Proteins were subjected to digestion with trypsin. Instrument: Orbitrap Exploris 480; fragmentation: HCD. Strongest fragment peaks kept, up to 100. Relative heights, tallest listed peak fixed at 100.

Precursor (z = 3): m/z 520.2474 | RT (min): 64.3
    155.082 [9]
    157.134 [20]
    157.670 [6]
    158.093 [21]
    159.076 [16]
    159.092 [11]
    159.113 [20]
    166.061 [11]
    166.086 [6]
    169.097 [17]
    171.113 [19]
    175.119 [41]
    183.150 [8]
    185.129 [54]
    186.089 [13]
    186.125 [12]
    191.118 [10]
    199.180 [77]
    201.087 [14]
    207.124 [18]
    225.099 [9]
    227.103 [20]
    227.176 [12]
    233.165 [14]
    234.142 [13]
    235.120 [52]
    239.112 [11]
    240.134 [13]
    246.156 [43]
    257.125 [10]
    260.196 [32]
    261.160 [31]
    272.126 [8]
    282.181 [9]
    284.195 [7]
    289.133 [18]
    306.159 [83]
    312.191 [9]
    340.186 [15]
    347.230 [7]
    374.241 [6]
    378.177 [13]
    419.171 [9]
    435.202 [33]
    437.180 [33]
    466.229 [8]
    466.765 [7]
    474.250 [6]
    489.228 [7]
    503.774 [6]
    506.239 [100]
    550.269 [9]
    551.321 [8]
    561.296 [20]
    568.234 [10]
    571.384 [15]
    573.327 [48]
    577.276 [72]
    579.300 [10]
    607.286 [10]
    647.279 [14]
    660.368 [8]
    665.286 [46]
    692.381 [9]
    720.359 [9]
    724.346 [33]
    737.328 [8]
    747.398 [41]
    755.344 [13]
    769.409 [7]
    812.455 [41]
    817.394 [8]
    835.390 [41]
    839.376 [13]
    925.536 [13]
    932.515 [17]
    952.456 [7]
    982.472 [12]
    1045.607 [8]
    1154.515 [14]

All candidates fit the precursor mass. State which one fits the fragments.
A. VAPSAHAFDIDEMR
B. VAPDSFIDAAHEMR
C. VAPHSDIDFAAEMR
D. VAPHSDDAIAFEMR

VAPHSDIDFAAEMR, option C.

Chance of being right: 99%
Ions assigned: 158.093 y1-NH3 | 171.113 b2 | 175.119 y1 | 272.126 internal AAE | 289.133 y2-NH3 | 306.159 y2 | 435.202 y3 | 437.180 internal PHSD | 474.250 b5-H2O | 506.239 y4 | 577.276 y5 | 607.286 b6 | 665.286 internal PHSDID | 720.359 b7 | 724.346 y6 | 817.394 b8-H2O | 835.390 b8 | 839.376 y7 | 952.456 y8 | 982.472 b9 | 1154.515 y10